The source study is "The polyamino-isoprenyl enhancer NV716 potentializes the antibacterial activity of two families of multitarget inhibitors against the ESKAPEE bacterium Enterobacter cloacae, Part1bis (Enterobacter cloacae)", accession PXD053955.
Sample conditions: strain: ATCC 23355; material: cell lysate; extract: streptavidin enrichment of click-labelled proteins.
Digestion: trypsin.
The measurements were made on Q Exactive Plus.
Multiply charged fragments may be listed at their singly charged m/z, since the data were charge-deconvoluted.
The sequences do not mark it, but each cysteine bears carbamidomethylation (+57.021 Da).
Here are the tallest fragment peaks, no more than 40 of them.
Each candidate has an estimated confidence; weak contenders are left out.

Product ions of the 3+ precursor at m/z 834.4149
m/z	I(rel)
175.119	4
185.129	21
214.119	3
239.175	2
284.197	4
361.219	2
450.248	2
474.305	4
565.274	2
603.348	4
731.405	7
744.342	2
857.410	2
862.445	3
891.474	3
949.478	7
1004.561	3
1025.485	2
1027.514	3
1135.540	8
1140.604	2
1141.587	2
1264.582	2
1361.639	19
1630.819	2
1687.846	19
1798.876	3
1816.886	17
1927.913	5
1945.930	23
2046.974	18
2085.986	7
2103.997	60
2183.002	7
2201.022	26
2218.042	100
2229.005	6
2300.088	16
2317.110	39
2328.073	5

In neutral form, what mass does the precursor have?
First m/z − 1.00728, then × 3: 2500.223 Da.

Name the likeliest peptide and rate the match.
ALVNGTEEGRIPEGESMQELSVR [0.99]

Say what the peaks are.
y1 = 175.119, b2 = 185.129, VN internal = 214.119, b3 = 284.197, y3 = 361.219, y4 = 474.305, y5 = 603.348, y6 = 731.405, y7 = 862.445, y8 = 949.478, b10 = 1027.514, y10 = 1135.540, b11 = 1140.604, y11 = 1264.582, y12 = 1361.639, y14 = 1630.819, y15 = 1687.846, y16-H2O = 1798.876, y16 = 1816.886, y17-H2O = 1927.913, y17 = 1945.930, y18 = 2046.974, y19-H2O = 2085.986, y19 = 2103.997, y20-NH3 = 2201.022, y20 = 2218.042, y21-NH3 = 2300.088, y21 = 2317.110

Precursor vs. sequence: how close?
The computed m/z is 834.4149; the error is therefore 0.0 ppm.

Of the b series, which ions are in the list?
b2, b3, b10 and b11.